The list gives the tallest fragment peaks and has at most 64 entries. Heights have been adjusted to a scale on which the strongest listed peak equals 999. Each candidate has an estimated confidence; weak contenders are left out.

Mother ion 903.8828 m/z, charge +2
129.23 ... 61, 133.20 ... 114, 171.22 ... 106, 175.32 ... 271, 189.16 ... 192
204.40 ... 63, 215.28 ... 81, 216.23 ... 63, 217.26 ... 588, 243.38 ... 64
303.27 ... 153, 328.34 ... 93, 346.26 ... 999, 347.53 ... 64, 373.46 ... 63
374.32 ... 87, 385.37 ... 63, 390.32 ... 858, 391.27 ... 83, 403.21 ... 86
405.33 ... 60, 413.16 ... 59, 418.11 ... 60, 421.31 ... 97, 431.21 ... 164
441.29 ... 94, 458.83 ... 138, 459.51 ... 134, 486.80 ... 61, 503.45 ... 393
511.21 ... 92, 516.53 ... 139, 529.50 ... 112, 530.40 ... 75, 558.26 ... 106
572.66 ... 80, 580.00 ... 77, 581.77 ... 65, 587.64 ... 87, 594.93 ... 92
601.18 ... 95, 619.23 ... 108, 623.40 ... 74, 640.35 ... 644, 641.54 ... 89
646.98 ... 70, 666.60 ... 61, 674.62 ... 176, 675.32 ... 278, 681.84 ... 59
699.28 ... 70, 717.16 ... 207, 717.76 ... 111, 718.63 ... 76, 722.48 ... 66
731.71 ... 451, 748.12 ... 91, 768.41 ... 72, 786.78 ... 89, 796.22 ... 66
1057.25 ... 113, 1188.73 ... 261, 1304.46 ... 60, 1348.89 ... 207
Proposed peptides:
1. SEELC[+57.0215]MEC[+57.0215]QHLSQR [0.99]
Mods: carbamidomethylation on C5 and carbamidomethylation on C8 | Elemental formula: C70H115N23O27S3 | Theoretical neutral mass: 1805.7495 Da | Mass error: +0.9 ppm | Cleavages seen: 11 of 13 | Neutral mass: 1805.751 Da
Matched peaks: 175.32 y(1)+, 189.16 a(2)+, 217.26 b(2)+, 303.27 y(2)+, 328.34 b(3)-H2O+, 346.26 b(3)+, 373.46 y(3)-NH3+, 390.32 y(3)+, 391.27 y(3)+ 13C, 431.21 a(4)+, 441.29 b(4)-H2O+, 459.51 b(4)+, 503.45 y(4)+, 529.50 y(8)++, 594.93 y(9)++, 601.18 b(5)-H2O+, 619.23 b(5)+, 623.40 y(5)-NH3+, 640.35 y(5)+, 641.54 y(5)+ 13C, 731.71 y(11)++, 768.41 y(6)+, 796.22 y(12)++, 1188.73 y(9)+, 1304.46 b(10)+, 1348.89 y(10)+

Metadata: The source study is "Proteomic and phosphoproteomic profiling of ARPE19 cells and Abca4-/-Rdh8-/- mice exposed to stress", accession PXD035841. The study covers Homo sapiens and Mus musculus. Recorded for this sample: genotype: Abca4-/-Rdh8-/- double knockout; material: retina. The peptides come from proteins digested with trypsin. The instrument in this experiment was Orbitrap Fusion Lumos; ions were fragmented by HCD. MS2 resolution: low (0.5 m/z tolerance).